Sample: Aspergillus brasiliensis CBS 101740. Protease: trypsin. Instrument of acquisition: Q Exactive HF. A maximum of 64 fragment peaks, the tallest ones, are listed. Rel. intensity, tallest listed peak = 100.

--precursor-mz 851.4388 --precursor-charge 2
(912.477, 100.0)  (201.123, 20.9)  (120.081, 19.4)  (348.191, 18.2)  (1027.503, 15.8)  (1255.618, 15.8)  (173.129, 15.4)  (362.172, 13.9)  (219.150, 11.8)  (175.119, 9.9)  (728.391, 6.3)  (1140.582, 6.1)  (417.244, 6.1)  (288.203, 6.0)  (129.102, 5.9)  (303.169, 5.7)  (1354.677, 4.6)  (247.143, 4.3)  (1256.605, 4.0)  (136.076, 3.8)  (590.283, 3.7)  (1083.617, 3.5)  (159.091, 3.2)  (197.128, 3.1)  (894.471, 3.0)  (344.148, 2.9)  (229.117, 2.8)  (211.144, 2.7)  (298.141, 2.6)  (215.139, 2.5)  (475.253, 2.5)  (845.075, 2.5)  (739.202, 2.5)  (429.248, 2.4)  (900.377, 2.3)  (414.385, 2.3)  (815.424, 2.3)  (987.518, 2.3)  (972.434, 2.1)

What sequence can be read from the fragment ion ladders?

Neutral precursor mass: 1700.863 Da, from m/z 851.4388 at charge 2+.

From a start of water plus a proton (19.018), the y ions read from the C-terminal end:
y1 175.119: +156.101 = R
y2 288.203: +113.084 = L/I
y3 417.244: +129.041 = E
y ion 728.391: +311.147 = a stretch of undetermined residues
y ion 815.424: +87.033 = S
y ion 912.477: +97.053 = P
y ion 1027.503: +115.026 = D
y ion 1140.582: +113.079 = L/I
y ion 1255.618: +115.036 = D
y ion 1354.677: +99.059 = V
MH+ - last y ion: 347.19 = a stretch of undetermined residues

Beginning at a proton (1.007), read the b ions from the N-terminus:
b2 201.123: +200.116 = perhaps L/I + S, or T + V (order unknown)
b3 348.191: +147.068 = F

Partial sequence: <200.116>FVDLDPS<311.147>ELR. L stands for leucine or isoleucine, which have the same mass.

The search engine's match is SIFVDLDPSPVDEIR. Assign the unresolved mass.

Gap 200.116 -> SI (200.116)
Gap 311.147 -> PVD (311.148)
Peptide mass: 1700.862 Da (calculated).

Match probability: 0.99
Assigned peaks: 912.477: y8; 201.123: b2; 120.081: Imm-F; 348.191: b3; 1027.503: y9; 1255.618: y11; 173.129: a2; 362.172: int. FVD; 219.150: int. FV-28; 175.119: y1; 728.391: y6; 1140.582: y10; 417.244: y3; 288.203: y2; 1354.677: y12; 247.143: int. FV; 197.128: int. PV; 894.471: y8-18; 229.117: int. DL; 475.253: int. IFVD; 429.248: b4-18; 815.424: y7